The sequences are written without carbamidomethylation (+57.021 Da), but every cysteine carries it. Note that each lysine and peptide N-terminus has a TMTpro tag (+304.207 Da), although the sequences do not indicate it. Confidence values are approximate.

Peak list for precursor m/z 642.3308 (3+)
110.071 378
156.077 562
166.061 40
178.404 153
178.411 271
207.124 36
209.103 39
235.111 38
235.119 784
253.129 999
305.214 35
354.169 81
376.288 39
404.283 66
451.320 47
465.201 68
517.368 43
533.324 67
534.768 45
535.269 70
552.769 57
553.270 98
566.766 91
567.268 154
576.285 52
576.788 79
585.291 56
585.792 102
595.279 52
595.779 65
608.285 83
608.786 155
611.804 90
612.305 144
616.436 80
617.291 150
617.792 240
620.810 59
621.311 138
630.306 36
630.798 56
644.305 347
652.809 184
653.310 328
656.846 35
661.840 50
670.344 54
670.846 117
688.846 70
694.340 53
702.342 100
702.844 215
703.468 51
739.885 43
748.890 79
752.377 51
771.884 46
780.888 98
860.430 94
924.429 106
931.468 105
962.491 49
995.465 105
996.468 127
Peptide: VEM[Oxidation]EDAHTAVVGIPH (confident)
Formula: C77[13C]7H134N20[15N]2O27S | Calculated monoisotopic mass: 1923.9685 Da | Precursor mass error: +1.1 ppm | Matched intensity: 48% | Backbone bonds with an ion: 10 of 14 | From protein: Protein phosphatase 1B (PPM1B, O75688) | Precursor neutral mass: 1923.971 Da
Fragment annotation: 110.071 imm H; 156.077 y1; 235.119 y2-H2O; 253.129 y2; 305.214 whole tag; 376.288 a1; 404.283 b1; 533.324 b2; 566.766 b7++; 608.285 b8-H2O++; 617.291 b8++; 652.809 b9++; 702.342 b10++; 860.430 b5-CH4SO; 924.429 b5; 931.468 b6-CH4SO; 995.465 b6; 996.468 b6 isotope

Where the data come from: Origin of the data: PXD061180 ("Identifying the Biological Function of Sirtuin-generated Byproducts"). Sample origin: Homo sapiens. The sample: strain: HCT116; material: cell lysate; extract: soluble fraction after 48-58 °C heat gradient; multiplexed treatments: water control, O-acetyl-ADP-ribose, ADP-ribose, nicotinamide, NAD, AMP (1 mM each). The sample was digested using trypsin. The spectra come from Orbitrap Fusion Lumos, and fragmentation was by HCD.